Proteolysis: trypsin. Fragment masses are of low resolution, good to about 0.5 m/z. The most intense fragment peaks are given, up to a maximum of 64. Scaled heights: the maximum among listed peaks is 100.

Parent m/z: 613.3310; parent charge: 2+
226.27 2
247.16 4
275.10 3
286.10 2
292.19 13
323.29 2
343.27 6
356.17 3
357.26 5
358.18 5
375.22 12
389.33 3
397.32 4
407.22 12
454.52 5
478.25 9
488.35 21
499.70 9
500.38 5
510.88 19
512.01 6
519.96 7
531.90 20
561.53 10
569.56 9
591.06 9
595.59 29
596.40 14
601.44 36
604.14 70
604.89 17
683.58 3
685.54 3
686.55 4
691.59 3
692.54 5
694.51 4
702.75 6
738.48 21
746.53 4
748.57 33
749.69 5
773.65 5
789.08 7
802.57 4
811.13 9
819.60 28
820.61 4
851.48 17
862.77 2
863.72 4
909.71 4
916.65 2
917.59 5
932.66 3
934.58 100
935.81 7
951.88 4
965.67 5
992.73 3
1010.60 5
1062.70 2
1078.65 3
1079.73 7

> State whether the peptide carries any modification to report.
No.

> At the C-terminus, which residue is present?
K, lysine.

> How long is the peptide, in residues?
The peptide is 10 residues long.

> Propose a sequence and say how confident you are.
YKDAFIINNK 99%

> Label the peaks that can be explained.
y(3)	375.22
y(4)	488.35
y(5)	601.44
y(6)	748.57
y(7)	819.60
y(8)	934.58
y(9)	1062.70
y(9)²⁺	531.90
b(2)	292.19
b(3)	407.22
b(4)	478.25
b(6)	738.48
b(7)	851.48
b(8)	965.67
b(9)	1079.73
y(3)-H2O	357.26
y(3)-NH3	358.18
y(7)-NH3	802.57
y(8)-H2O	916.65
y(8)-NH3	917.59
b(3)-H2O	389.33
p-H2O²⁺	604.14
y(6) isotope	749.69
y(7) isotope	820.61

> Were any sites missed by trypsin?
The chain stayed uncut after K2, which makes 1.

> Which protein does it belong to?
Rhamnogalacturonase A/B/Epimerase-like pectate lyase domain-containing protein (NWMN_1855, A0A0H3KHK9), residues 248 to 257.

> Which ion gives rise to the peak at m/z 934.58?
The peak at m/z 934.58 is the ion y(8), which here means the last 8 residues (DAFIINNK), charge 1+.

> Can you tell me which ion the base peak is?
The ion y(8) accounts for m/z 934.58: the last 8 residues (DAFIINNK), charge 1+.